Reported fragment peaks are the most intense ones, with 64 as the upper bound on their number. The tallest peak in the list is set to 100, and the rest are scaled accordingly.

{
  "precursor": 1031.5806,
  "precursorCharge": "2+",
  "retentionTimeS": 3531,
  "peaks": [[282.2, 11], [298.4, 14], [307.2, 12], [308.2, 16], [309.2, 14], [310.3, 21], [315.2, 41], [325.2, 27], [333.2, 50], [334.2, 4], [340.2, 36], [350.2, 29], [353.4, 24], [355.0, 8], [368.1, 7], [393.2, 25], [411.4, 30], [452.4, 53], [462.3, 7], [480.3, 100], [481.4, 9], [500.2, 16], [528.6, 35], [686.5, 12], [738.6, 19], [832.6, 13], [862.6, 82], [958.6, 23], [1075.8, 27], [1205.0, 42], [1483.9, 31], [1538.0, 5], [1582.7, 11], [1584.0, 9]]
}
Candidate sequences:
1) RPILPPTSPSPSPALAFWK (0.90)
Modifications: none
Elemental formula: C99H152N24O24
Calculated monoisotopic mass: 2061.1411 Da
Precursor mass error: +2.7 ppm
Intensity explained: 51%
Bonds covered: 6 of 18
Precursor neutral mass: 2061.147 Da
Annotation:
| m/z | ion |
|---|---|
| 315.2 | y2-H2O |
| 333.2 | y2 |
| 350.2 | b3-NH3 |
| 452.4 | a4 |
| 480.3 | y3 |
| 481.4 | y3 iso1 |
| 832.6 | y7 |
| 862.6 | b8 |
| 958.6 | b18++ |
| 1483.9 | a15 |
| 1582.7 | y15 |

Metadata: This sample is of Mus musculus origin. Proteins were cut into peptides with trypsin. Spectra were recorded on LTQ Orbitrap Elite using CID fragmentation. Fragments were measured at unit resolution, so match them within 0.5 m/z.